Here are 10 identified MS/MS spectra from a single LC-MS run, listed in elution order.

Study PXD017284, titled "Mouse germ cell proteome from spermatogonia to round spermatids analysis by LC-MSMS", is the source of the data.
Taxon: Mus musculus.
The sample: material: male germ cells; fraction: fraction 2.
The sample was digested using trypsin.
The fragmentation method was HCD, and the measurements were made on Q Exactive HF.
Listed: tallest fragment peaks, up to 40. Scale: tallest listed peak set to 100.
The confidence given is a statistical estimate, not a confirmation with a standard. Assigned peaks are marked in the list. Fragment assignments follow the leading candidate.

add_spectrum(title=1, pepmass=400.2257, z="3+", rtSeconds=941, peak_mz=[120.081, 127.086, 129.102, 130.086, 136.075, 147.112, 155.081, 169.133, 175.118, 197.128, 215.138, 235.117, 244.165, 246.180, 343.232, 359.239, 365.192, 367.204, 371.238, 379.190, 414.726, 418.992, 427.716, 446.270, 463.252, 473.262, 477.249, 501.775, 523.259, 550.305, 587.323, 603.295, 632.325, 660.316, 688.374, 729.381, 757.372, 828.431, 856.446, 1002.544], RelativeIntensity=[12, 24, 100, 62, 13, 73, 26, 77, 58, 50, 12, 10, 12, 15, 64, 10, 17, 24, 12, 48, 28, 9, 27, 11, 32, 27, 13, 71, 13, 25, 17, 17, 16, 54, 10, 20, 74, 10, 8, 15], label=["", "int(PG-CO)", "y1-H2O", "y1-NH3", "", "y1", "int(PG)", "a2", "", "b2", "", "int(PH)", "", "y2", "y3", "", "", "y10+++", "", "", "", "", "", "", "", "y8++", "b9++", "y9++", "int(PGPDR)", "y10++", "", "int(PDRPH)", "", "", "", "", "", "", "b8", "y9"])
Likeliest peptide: VPGPDRPHPVK (firm)
Order not shown by the fragments: P4-H8

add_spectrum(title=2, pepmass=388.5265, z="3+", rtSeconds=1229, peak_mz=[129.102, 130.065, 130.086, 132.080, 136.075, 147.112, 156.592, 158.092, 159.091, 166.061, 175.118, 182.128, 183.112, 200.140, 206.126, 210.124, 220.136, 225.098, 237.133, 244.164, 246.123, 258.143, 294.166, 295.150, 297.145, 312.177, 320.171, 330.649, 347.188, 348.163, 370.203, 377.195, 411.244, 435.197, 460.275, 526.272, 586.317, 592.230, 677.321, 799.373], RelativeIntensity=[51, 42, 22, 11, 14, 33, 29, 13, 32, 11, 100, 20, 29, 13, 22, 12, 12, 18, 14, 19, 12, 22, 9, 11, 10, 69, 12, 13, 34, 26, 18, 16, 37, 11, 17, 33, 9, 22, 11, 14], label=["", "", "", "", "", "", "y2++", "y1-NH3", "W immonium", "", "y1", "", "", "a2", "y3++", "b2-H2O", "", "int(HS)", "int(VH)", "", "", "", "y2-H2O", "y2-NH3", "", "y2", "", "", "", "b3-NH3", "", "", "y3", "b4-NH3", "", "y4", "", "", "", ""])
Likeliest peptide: QVHSWDVHR (firm)
Order not shown by the fragments: Q1-W5

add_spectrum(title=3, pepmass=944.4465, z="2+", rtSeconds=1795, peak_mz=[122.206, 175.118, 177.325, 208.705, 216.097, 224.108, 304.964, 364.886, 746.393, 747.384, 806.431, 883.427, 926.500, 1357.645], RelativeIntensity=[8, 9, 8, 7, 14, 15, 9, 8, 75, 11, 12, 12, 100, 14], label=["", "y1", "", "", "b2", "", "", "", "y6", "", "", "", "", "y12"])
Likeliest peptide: SQSDLTGTTNHPAFQQR (good)
Order not shown by the fragments: S1-Q2, S3-L5, T6-H11, P12-Q16

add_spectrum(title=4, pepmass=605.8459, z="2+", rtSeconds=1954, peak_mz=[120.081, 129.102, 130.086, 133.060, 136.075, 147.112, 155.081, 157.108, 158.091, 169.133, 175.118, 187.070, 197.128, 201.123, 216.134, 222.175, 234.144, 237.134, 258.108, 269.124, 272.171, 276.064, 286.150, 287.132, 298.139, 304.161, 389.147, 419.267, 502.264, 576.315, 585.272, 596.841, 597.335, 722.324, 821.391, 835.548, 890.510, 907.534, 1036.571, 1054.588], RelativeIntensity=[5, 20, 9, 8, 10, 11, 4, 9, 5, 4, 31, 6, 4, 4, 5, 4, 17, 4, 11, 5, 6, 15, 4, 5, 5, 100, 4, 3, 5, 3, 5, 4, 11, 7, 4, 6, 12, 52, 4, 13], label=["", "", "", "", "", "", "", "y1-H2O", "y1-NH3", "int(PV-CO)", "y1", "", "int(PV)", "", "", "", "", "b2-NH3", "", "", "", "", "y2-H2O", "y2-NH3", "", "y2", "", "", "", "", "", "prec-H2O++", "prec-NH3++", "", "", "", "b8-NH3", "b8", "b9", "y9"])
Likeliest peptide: RPVIQVVDER (good)
Order not shown by the fragments: P2-D8

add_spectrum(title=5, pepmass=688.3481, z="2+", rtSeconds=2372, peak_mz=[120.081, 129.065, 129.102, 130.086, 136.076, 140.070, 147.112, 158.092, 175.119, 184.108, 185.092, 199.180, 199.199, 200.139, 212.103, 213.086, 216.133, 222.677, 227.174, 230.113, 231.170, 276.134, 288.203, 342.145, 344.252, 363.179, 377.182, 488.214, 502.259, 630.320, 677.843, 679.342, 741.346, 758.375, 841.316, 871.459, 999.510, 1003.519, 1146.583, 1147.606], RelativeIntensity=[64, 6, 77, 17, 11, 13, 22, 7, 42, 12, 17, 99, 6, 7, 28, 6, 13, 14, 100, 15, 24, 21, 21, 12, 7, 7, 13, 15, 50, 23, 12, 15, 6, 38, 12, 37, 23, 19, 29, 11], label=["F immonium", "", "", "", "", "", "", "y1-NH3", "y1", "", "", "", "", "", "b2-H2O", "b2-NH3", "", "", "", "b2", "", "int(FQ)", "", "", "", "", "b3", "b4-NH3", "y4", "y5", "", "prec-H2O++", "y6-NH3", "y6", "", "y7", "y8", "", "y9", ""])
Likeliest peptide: QTFQLQQPTER (firm)
Order not shown by the fragments: Q1-T2, P8-E10

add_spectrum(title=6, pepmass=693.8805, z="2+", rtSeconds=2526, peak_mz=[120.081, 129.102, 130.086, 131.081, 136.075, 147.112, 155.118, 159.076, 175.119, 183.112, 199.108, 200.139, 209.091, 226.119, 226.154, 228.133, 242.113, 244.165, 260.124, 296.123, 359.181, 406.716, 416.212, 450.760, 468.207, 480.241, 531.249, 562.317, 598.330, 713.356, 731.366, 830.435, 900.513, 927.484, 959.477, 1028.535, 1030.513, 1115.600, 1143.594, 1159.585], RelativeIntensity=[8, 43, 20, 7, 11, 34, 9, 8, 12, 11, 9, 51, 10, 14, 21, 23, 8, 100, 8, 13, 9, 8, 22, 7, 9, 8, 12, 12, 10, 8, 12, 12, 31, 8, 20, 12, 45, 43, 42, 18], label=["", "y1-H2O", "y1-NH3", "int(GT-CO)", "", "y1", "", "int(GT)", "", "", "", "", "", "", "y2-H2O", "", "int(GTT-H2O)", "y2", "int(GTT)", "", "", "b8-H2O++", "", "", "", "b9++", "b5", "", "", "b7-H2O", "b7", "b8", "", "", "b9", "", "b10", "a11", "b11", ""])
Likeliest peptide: RGTTDLSVEALPK (firm)
Order not shown by the fragments: R1-D5, L6-S7

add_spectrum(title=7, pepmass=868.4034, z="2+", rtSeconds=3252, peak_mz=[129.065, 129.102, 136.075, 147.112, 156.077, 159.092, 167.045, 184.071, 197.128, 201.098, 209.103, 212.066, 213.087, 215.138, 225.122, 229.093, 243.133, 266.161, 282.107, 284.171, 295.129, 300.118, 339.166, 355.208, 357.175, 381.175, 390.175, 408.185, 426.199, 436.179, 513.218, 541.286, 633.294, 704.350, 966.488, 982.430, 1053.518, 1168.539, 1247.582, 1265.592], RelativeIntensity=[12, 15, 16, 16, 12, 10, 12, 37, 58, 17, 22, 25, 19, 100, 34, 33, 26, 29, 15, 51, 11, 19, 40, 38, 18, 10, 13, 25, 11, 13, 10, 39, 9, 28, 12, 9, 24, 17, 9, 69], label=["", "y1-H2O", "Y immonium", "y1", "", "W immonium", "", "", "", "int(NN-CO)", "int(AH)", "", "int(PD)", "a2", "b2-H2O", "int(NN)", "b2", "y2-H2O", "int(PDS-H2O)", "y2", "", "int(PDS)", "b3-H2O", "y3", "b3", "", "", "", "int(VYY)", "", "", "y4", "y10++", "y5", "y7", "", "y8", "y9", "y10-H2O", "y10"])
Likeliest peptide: EINNPDSVYYWAHK (firm)
Order not shown by the fragments: E1-I2, V8-Y9

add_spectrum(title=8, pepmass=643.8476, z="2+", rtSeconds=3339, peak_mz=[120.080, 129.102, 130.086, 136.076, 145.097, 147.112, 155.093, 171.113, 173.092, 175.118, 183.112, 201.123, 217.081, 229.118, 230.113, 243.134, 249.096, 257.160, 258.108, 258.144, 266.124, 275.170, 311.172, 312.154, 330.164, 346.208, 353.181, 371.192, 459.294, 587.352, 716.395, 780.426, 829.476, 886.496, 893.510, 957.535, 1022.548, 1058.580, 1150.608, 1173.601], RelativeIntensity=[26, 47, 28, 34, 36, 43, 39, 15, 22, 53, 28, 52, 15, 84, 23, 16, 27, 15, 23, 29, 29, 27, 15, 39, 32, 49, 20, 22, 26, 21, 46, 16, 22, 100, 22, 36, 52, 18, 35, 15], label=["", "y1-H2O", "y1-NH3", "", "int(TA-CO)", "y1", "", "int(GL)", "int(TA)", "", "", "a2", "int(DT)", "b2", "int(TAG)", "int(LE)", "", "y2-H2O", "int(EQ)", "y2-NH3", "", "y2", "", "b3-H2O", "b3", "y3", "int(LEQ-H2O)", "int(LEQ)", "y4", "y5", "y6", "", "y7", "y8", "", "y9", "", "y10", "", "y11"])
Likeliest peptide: LDTAGLEQLAQK (firm)
Order not shown by the fragments: none

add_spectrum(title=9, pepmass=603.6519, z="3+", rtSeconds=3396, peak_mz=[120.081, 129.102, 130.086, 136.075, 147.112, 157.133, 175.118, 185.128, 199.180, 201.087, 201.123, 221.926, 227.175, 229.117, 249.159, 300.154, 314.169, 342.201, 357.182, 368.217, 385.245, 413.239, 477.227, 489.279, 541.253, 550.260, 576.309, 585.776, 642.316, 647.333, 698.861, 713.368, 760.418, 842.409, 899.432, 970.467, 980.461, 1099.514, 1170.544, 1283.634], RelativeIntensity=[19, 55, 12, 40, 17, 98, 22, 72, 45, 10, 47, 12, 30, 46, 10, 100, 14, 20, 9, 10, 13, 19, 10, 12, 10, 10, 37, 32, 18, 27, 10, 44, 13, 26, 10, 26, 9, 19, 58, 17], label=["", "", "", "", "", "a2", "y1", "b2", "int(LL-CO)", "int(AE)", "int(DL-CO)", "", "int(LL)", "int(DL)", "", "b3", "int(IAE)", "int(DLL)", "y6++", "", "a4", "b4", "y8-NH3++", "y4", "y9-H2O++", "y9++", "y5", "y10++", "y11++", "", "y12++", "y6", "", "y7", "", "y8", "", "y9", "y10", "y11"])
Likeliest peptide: LADLLIAEQEHSSNLR (firm)
Order not shown by the fragments: L1-A2, S13-L15

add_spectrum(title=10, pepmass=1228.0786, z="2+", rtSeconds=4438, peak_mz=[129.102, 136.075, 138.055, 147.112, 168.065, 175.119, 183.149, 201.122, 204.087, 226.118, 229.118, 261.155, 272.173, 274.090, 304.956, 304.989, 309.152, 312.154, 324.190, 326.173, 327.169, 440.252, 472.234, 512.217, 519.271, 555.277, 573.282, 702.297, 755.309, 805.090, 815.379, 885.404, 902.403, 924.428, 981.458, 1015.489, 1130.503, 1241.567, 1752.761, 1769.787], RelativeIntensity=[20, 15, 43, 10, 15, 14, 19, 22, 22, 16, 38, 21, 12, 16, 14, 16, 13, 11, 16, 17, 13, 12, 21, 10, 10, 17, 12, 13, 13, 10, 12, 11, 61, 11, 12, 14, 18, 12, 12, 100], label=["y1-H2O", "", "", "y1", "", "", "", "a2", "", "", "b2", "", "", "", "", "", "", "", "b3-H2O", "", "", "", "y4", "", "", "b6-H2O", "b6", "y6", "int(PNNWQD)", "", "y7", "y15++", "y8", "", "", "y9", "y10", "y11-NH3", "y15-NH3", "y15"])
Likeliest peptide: EVLGSSLPNNWQDISLDDGHMK (good)
Order not shown by the fragments: E1-V2, L3-S6, P8-Q12, G19-M21